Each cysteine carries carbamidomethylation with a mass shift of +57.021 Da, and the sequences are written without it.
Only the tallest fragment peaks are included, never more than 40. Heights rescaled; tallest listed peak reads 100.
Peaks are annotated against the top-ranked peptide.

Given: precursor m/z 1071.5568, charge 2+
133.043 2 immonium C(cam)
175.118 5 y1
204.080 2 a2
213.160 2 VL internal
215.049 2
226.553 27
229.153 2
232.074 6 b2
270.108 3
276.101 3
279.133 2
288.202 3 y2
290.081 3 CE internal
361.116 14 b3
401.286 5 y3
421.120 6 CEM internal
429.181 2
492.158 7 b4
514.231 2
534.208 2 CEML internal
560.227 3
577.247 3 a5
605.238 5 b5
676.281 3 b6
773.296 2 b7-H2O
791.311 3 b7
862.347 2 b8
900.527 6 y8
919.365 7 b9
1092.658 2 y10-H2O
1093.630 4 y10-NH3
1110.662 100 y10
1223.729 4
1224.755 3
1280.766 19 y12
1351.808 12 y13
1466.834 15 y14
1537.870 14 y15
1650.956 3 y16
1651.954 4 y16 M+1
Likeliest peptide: ACEMLADAGIPLGNQTVLLR (0.99)
Modified residues: only the fixed ones | Calculated monoisotopic mass: 2141.0973 Da | Bond coverage: 13 of 19 | Protein: L-lysine 2,3-aminomutase (ablA, A0ABX5QU99) | Position in protein: 246-265 | Species: Fervidobacterium changbaicum | Precursor neutral mass: 2141.099 Da | Residues whose order the peaks leave open: A1-C2, P11-L12, G13-V17

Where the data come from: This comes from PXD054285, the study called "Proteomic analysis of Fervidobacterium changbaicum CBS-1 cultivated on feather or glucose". The biological material was derived from Fervidobacterium changbaicum. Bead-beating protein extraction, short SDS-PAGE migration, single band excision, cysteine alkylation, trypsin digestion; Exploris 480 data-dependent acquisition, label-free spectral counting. Conditions of this sample: strain: CBS-1; genome: CP026721. The protease here was trypsin. Note that the instrument was Orbitrap Exploris 480.